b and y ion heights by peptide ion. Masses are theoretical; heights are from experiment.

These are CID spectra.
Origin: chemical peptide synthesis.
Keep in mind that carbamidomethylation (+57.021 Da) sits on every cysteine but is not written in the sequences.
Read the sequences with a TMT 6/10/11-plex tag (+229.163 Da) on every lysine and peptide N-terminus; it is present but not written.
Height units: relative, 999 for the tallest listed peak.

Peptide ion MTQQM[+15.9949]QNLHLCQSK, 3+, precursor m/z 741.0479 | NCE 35
376.276 | 200 (y1)
463.308 | 300 (y2)
501.274 | 200 (y6^2+)
590.317 | 100 (b3)
591.366 | 300 (y3)
679.331 | 999 (b9^2+)
718.376 | 200 (b4)
751.397 | 999 (y4)
752.384 | 300 (y10^2+)
816.413 | 300 (y11^2+)
864.481 | 899 (y5)
865.411 | 500 (b5)
880.443 | 200 (y12^2+)
930.967 | 100 (y13^2+)
1001.540 | 599 (y6)
1107.512 | 100 (b7)
1220.596 | 300 (b8)

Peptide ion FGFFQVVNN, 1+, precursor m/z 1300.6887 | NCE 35
377.239 | 10 (b1)
434.260 | 30 (b2)
581.328 | 100 (b3)
728.397 | 200 (b4)
856.456 | 679 (b5)
924.457 | 20 (y8)
955.524 | 939 (b6)
1054.592 | 999 (b7)
1168.635 | 739 (b8)

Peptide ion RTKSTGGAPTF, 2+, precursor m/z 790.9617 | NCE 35
267.134 | 70 (y2)
364.187 | 370 (y3)
386.271 | 90 (b1)
435.224 | 40 (y4)
487.319 | 30 (b2)
492.245 | 20 (y5)
516.832 | 70 (b5^2+)
545.343 | 120 (b6^2+)
547.806 | 10 (y9^2+)
573.853 | 440 (b7^2+)
598.330 | 30 (y10^2+)
609.372 | 829 (b8^2+)
650.314 | 30 (y7)
657.898 | 400 (b9^2+)
708.422 | 999 (b10^2+)
737.346 | 80 (y8)
844.577 | 60 (b3)
931.609 | 40 (b4)
1032.657 | 40 (b5)
1089.678 | 50 (b6)
1094.604 | 80 (y9)
1146.700 | 140 (b7)
1195.652 | 140 (y10)
1217.737 | 939 (b8)

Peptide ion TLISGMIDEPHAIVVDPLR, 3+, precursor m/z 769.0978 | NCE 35
331.218 | 20 (b1)
385.256 | 529 (y3)
444.302 | 20 (b2)
500.283 | 30 (y4)
510.303 | 50 (y9^2+)
557.386 | 50 (b3)
558.830 | 110 (y10^2+)
599.351 | 60 (y5)
623.351 | 40 (y11^2+)
644.418 | 20 (b4)
680.865 | 30 (y12^2+)
698.420 | 170 (y6)
701.440 | 120 (b5)
712.376 | 240 (b11^2+)
737.407 | 20 (y13^2+)
747.895 | 320 (b12^2+)
804.437 | 230 (b13^2+)
811.504 | 150 (y7)
831.438 | 20 (y15^2+)
832.480 | 90 (b6)
853.971 | 200 (b14^2+)
874.954 | 20 (y16^2+)
882.541 | 120 (y8)
903.505 | 100 (b15^2+)
945.564 | 50 (b7)
961.019 | 999 (b16^2+)
988.038 | 10 (y18^2+)
1019.600 | 50 (y9)
1060.591 | 210 (b8)
1066.087 | 10 (b18^2+)
1116.652 | 60 (y10)
1189.634 | 230 (b9)
1360.722 | 10 (y12)

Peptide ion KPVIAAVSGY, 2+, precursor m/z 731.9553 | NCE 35
326.135 | 20 (y3)
484.339 | 270 (b5^2+)
519.857 | 999 (b6^2+)
569.392 | 599 (b7^2+)
587.428 | 120 (b1)
612.908 | 370 (b8^2+)
641.418 | 100 (b9^2+)
783.549 | 30 (b3)
876.483 | 30 (y9)
896.633 | 50 (b4)
967.670 | 50 (b5)
1038.708 | 90 (b6)
1137.776 | 60 (b7)

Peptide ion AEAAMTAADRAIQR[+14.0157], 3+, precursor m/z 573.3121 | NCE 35
189.135 | 110 (y1)
215.642 | 30 (y3^2+)
251.161 | 10 (y4^2+)
301.207 | 80 (b1)
317.193 | 50 (y2)
329.211 | 999 (y5^2+)
386.725 | 20 (y6^2+)
422.243 | 10 (y7^2+)
430.250 | 180 (b2)
430.277 | 100 (y3)
457.762 | 50 (y8^2+)
501.287 | 480 (b3)
501.314 | 230 (y4)
508.286 | 60 (y9^2+)
609.311 | 160 (b10^2+)
609.325 | 60 (y11^2+)
644.829 | 230 (b11^2+)
644.843 | 260 (y12^2+)
657.415 | 80 (y5)
701.372 | 430 (b12^2+)
703.365 | 270 (b5)
709.364 | 310 (y13^2+)
765.401 | 60 (b13^2+)
772.442 | 919 (y6)
804.412 | 180 (b6)
875.449 | 60 (b7)
946.487 | 40 (b8)
1061.513 | 330 (b9)

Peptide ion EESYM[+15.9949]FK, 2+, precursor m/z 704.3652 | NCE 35
359.213 | 719 (b1)
376.276 | 999 (y1)
460.741 | 40 (y5^2+)
488.255 | 859 (b2)
523.344 | 509 (y2)
525.262 | 80 (y6^2+)
575.287 | 559 (b3)
670.380 | 579 (y3)
738.351 | 270 (b4)
833.443 | 230 (y4)
885.386 | 210 (b5)
920.475 | 470 (y5)
1032.455 | 440 (b6)
1049.517 | 579 (y6)

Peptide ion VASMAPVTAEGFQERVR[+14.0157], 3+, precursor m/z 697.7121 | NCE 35
222.656 | 90 (y3^2+)
288.203 | 30 (y2)
329.239 | 160 (b1)
351.206 | 30 (y5^2+)
400.276 | 80 (b2)
424.741 | 30 (y6^2+)
444.304 | 80 (y3)
453.251 | 779 (y7^2+)
487.308 | 120 (b3)
517.773 | 20 (y8^2+)
553.291 | 30 (y9^2+)
573.347 | 30 (y4)
603.815 | 60 (y10^2+)
618.348 | 310 (b4)
653.349 | 30 (y11^2+)
689.385 | 579 (b5)
701.405 | 20 (y5)
737.394 | 100 (y13^2+)
786.438 | 30 (b6)
802.914 | 110 (y14^2+)
846.430 | 310 (y15^2+)
848.474 | 20 (y6)
881.949 | 999 (y16^2+)
885.507 | 190 (b7)
902.467 | 440 (b15^2+)
905.495 | 110 (y7)
952.001 | 430 (b16^2+)
986.554 | 80 (b8)
1034.538 | 30 (y8)
1057.591 | 50 (b9)
1105.575 | 20 (y9)
1186.634 | 190 (b10)
1206.623 | 20 (y10)
1243.655 | 20 (b11)
1402.744 | 10 (y12)
1647.825 | 40 (b14)

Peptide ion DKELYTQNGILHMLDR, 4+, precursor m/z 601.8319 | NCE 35
175.119 | 30 (y1)
290.146 | 10 (y2)
318.845 | 90 (y8^3+)
336.168 | 140 (y5^2+)
345.197 | 40 (b1)
351.731 | 10 (b2^2+)
392.710 | 80 (y6^2+)
403.230 | 110 (y3)
416.252 | 100 (b3^2+)
433.228 | 20 (y11^3+)
449.252 | 20 (y7^2+)
472.794 | 160 (b4^2+)
477.763 | 50 (y8^2+)
487.582 | 30 (y12^3+)
534.270 | 380 (y4)
534.785 | 180 (y9^2+)
554.326 | 280 (b5^2+)
568.291 | 50 (y14^3+)
604.850 | 20 (b6^2+)
624.352 | 160 (b12^3+)
649.338 | 20 (y11^2+)
668.033 | 80 (b13^3+)
668.879 | 230 (b7^2+)
671.329 | 410 (y5)
687.377 | 50 (y15^3+)
702.455 | 20 (b2)
705.727 | 60 (b14^3+)
725.901 | 150 (b8^2+)
730.869 | 40 (y12^2+)
744.070 | 310 (b15^3+)
754.411 | 999 (b9^2+)
784.413 | 380 (y6)
787.411 | 80 (y13^2+)
810.953 | 450 (b10^2+)
831.498 | 20 (b3)
851.933 | 10 (y14^2+)
867.496 | 240 (b11^2+)
897.497 | 20 (y7)
944.582 | 10 (b4)
954.519 | 30 (y8)
1068.562 | 20 (y9)